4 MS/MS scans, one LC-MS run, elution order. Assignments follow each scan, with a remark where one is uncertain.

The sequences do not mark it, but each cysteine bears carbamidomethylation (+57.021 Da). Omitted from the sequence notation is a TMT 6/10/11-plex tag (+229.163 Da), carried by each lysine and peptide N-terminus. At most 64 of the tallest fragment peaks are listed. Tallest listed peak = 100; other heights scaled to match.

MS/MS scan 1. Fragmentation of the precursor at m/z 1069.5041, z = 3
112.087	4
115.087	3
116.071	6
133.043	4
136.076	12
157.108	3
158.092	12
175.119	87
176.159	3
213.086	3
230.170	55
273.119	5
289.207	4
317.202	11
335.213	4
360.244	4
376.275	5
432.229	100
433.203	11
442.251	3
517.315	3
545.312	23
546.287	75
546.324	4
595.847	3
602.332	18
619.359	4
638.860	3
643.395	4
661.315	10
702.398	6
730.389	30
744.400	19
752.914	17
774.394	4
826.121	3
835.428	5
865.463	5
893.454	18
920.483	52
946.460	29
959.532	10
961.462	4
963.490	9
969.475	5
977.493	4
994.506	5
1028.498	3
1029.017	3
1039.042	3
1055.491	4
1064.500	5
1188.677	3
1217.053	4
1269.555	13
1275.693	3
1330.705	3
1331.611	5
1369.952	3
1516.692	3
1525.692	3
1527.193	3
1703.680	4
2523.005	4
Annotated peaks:
| m/z | ion |
|---|---|
| 112.087 | immonium R-NH3 |
| 133.043 | immonium C(cam) |
| 136.076 | immonium Y |
| 157.108 | y_1-H2O+ |
| 158.092 | y_1-NH3+ |
| 175.119 | y_1+ |
| 230.170 | cleaved tag |
| 273.119 | y_2-NH3+ |
| 289.207 | a_1+ |
| 317.202 | b_1+ |
| 432.229 | b_2+ |
| 433.203 | y_3+ |
| 517.315 | a_3+ |
| 545.312 | b_3+ |
| 546.287 | y_4+ |
| 602.332 | b_4+ |
| 643.395 | int(GKLD) |
| 661.315 | y_5+ |
| 702.398 | a_5+ |
| 730.389 | b_5+ |
| 744.400 | y_11-NH3++ |
| 752.914 | y_11++ |
| 774.394 | y_6+ |
| 865.463 | a_6+ |
| 893.454 | b_6+ |
| 969.475 | y_15++ |
| 994.506 | b_7+ |
| 1188.677 | y_8+ |
| 1217.053 | b_18++ |
| 1269.555 | b_9+ |
| 1516.692 | b_23++ |
Putative peptide: SDIGQYTCDCGTDQTSGKLDIE[+14.0157]DR, probability 85%; or other, probability 15%
Chemical formula: C125[13C]8H214N34[15N]2O51S2 | Precursor mass error: -0.1 ppm | Matched intensity: 73% | Bonds covered: 15 of 23

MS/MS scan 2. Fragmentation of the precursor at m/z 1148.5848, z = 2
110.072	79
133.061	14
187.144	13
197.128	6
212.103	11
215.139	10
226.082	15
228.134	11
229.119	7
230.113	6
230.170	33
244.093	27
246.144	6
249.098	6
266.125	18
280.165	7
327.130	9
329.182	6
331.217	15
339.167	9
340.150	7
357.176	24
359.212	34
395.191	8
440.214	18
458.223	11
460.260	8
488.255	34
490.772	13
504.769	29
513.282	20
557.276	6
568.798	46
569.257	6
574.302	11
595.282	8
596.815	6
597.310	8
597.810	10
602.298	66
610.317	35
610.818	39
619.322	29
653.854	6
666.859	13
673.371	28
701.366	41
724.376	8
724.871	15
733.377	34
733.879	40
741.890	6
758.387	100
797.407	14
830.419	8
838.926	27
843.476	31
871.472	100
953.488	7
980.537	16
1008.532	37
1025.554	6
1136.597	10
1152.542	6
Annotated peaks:
| m/z | ion |
|---|---|
| 110.072 | immonium H |
| 133.061 | y_1+ |
| 187.144 | int(TL-CO) |
| 197.128 | int(TL-H2O) |
| 212.103 | int(QT-H2O) |
| 215.139 | int(TL) |
| 226.082 | int(EN-H2O) |
| 228.134 | y_2-H2O+ |
| 229.119 | y_2-NH3+ |
| 230.113 | int(QT) |
| 230.170 | cleaved tag |
| 244.093 | int(EN) |
| 246.144 | y_2+ |
| 266.125 | int(HQ) |
| 329.182 | int(TLN) |
| 331.217 | a_1+ |
| 357.176 | y_3-H2O+ |
| 359.212 | b_1+ |
| 458.223 | int(QTLD) |
| 460.260 | a_2+ |
| 488.255 | b_2+ |
| 574.302 | a_3+ |
| 602.298 | b_3+ |
| 610.317 | b_9-H2O++ |
| 610.818 | b_9-H2O++ isotope |
| 619.322 | b_9++ |
| 666.859 | b_10-H2O++ |
| 673.371 | a_4+ |
| 701.366 | b_4+ |
| 724.376 | b_11-H2O++ |
| 724.871 | b_11-NH3++ |
| 733.377 | b_11++ |
| 733.879 | b_11++ isotope |
| 758.387 | b_5+ |
| 797.407 | b_12++ |
| 838.926 | b_13-H2O++ |
| 843.476 | a_6+ |
| 871.472 | b_6+ |
| 980.537 | a_7+ |
| 1008.532 | b_7+ |
| 1136.597 | b_8+ |
Putative peptide: EENVGLHQTLDQTLNELN, probability 99%
Chemical formula: C94[13C]4H159N26[15N]O36 | Precursor mass error: +0.2 ppm | Matched intensity: 81% | Bonds covered: 13 of 17 | Specificity: one end was not made by the enzyme

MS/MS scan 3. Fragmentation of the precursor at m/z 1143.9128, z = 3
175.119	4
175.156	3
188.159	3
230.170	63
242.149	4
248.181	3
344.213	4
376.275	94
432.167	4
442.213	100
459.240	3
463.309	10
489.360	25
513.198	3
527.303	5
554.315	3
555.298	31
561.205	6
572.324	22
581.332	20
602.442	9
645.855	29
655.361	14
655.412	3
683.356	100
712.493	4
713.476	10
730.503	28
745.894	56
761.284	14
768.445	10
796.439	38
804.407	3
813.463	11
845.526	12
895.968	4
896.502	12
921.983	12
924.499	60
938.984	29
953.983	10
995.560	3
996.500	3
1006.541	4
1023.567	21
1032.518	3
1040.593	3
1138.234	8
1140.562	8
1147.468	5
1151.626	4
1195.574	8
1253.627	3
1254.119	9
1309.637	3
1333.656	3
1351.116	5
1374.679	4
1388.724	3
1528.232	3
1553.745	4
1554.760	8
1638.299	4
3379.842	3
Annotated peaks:
| m/z | ion |
|---|---|
| 230.170 | cleaved tag |
| 242.149 | int(LQ) |
| 344.213 | b_1+ |
| 376.275 | y_1+ |
| 432.167 | int(RCD) |
| 442.213 | b_2-NH3+ |
| 459.240 | b_2+ |
| 489.360 | y_2+ |
| 554.315 | b_3-H2O+ |
| 555.298 | b_3-NH3+ |
| 561.205 | int(ERCD) |
| 572.324 | b_3+ |
| 581.332 | y_7++ |
| 602.442 | y_3+ |
| 645.855 | y_8++ |
| 655.361 | a_4+ |
| 683.356 | b_4+ |
| 712.493 | y_4-H2O+ |
| 713.476 | y_4-NH3+ |
| 730.503 | y_4+ |
| 745.894 | y_10++ |
| 768.445 | a_5+ |
| 796.439 | b_5+ |
| 845.526 | y_5+ |
| 896.502 | a_6+ |
| 924.499 | b_6+ |
| 938.984 | y_14++ |
| 996.500 | y_15++ |
| 1006.541 | b_7-NH3+ |
| 1023.567 | b_7+ |
| 1138.234 | precursor-NH3+++ |
| 1151.626 | b_8+ |
| 1195.574 | y_19-NH3++ |
| 1253.627 | y_20++ |
Putative peptide: NDLQ[-17.0265]LQVQSEADSLADAEERCDQLIK, probability 70%; or other, probability 30%

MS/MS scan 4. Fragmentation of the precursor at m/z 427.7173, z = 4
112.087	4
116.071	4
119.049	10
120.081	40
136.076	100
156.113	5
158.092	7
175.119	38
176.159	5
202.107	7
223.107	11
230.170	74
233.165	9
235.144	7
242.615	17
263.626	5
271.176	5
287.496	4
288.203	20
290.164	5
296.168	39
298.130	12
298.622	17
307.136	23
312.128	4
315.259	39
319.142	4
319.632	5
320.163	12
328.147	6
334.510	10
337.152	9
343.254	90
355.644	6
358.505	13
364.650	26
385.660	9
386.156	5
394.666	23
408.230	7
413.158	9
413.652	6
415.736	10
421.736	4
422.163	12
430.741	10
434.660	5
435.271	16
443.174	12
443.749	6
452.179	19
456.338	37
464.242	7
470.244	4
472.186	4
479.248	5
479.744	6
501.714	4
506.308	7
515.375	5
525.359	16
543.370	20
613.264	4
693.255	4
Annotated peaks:
| m/z | ion |
|---|---|
| 112.087 | immonium R-NH3 |
| 120.081 | immonium F |
| 136.076 | immonium Y |
| 158.092 | y_1-NH3+ |
| 175.119 | y_1+ |
| 230.170 | cleaved tag |
| 271.176 | y_2-NH3+ |
| 288.203 | y_2+ |
| 315.259 | a_1+ |
| 343.254 | b_1+ |
| 385.660 | y_6-H2O++ |
| 386.156 | y_6-NH3++ |
| 394.666 | y_6++ |
| 435.271 | y_3+ |
| 443.174 | y_7-H2O++ |
| 452.179 | y_7++ |
| 456.338 | b_2+ |
| 501.714 | y_8++ |
| 506.308 | y_4+ |
| 515.375 | a_3+ |
| 525.359 | b_3-H2O+ |
| 543.370 | b_3+ |
Putative peptide: LLSYVDDEAFIR plus a calcium ion in place of two protons (+37.947 Da), site not determined, probability 90%

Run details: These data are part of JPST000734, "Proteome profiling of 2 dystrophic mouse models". In terms of species, the sample is from Mus musculus. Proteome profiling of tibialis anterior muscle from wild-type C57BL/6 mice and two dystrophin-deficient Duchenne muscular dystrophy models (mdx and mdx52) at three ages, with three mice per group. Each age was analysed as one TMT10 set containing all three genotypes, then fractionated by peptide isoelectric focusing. Recorded for this sample: strain: C57BL/6 background; material: tibialis anterior muscle; health: mixed: healthy and Duchenne muscular dystrophy models; time: 16 weeks of age; multiplexed genotypes: wild type, mdx, mdx52 (3 mice each); fraction: IEF fraction 09. Protease: trypsin. Fragmentation by HCD; spectra measured on Q Exactive.